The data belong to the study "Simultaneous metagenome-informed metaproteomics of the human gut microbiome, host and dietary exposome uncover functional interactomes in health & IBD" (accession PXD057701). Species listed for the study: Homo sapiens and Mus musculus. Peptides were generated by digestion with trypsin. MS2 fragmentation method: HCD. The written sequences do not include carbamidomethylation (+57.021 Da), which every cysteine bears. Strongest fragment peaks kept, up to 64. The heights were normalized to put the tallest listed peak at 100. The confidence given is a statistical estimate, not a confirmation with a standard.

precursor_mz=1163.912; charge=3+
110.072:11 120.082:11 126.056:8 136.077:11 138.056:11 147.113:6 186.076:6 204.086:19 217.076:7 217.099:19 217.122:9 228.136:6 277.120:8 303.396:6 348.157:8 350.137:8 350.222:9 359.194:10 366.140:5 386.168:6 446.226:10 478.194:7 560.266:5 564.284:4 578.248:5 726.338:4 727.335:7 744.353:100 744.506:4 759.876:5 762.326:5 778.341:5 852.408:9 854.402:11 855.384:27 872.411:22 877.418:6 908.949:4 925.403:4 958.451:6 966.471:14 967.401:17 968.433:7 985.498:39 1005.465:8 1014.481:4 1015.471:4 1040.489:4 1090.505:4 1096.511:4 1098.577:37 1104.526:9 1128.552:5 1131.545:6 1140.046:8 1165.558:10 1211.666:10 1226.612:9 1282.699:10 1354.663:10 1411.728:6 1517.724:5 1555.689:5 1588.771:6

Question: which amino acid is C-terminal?
K = lysine.

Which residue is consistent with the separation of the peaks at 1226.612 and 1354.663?
The match is glutamine (Q): gap 128.051, residue mass 128.059.

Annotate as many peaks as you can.
y1 +K = 147.113 | y3 +PD = 359.194 | y4 +S = 446.226 | y5 +N = 560.266 | y7 +PS = 744.353 | y8 +Q = 872.411 | y9 +L = 985.498 | y10 +L = 1098.577 | y11 +I = 1211.666 | y12 +A = 1282.699 | y13 +E = 1411.728 | b3 +VLH = 350.222 | b10^2 = 564.284 | b11 +V = 1226.612 | b12 +Q = 1354.663 | b13 +Y = 1517.724 | b14 +A = 1588.771 | b15^2 +D = 852.408 | b16^2 +L = 908.949 | b17^2 +D = 966.471 | b19^2 +FE = 1104.526 | b20^2 +A = 1140.046 | y7-18 = 726.338 | y7-17 = 727.335 | y8-18 = 854.402 | y8-17 = 855.384 | internal-VQ = 228.136 | internal-FE = 277.120 | internal-FEA = 348.157 | internal-YAD = 350.137 | internal-PSNS = 386.168 | internal-QYAD = 478.194 | imm. H = 110.072 | imm. F = 120.082 | imm. Y = 136.077

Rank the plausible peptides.
VLHPPPDQENVQYADLDFEAILLQPSNSPDK, 0.99

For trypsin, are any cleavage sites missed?
None were missed.

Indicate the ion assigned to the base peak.
The annotation at m/z 744.353 is y7, which stands for the last 7 residues (PSNSPDK), charge 1+.